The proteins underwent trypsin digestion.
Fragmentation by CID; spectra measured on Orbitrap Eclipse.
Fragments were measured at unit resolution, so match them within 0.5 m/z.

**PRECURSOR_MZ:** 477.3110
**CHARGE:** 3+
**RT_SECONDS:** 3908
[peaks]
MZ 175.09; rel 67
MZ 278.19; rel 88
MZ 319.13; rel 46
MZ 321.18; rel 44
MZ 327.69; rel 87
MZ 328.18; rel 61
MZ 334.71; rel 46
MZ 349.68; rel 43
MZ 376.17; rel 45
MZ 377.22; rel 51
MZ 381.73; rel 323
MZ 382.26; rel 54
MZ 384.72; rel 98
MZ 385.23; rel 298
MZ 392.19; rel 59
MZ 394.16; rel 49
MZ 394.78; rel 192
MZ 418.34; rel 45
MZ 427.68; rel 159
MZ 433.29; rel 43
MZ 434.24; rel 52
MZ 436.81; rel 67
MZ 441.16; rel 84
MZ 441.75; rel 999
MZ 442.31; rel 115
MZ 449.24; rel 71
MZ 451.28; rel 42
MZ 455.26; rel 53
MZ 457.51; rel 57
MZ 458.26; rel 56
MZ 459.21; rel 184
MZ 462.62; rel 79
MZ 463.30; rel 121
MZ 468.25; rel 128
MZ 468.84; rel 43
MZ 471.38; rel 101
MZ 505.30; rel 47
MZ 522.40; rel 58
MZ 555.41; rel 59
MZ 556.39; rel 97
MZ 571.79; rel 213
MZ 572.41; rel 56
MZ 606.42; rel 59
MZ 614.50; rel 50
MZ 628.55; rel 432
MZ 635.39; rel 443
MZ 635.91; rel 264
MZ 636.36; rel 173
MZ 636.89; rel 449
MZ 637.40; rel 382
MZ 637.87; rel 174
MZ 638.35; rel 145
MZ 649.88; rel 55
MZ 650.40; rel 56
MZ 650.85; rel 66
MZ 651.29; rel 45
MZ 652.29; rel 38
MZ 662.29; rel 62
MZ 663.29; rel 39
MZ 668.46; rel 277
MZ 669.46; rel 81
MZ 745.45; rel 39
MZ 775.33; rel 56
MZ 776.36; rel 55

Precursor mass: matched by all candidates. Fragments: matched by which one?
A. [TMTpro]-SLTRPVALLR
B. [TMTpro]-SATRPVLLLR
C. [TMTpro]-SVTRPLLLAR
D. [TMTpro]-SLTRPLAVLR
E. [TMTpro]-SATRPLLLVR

(D)
b and y ions matched to peaks: 10 for A, 7 for B, 3 for C, 12 for D and 6 for E.

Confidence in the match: 99%
Marked peaks: 175.09 [y(1)], 334.71 [y(6)²⁺], 381.73 [b(4)²⁺], 392.19 [b(1)], 458.26 [y(4)], 463.30 [y(8)²⁺], 471.38 [precursor-H2O³⁺], 505.30 [b(2)], 522.40 [b(7)²⁺], 571.79 [b(8)²⁺], 606.42 [b(3)], 628.55 [b(9)²⁺], 668.46 [y(6)], 669.46 [y(6) isotope]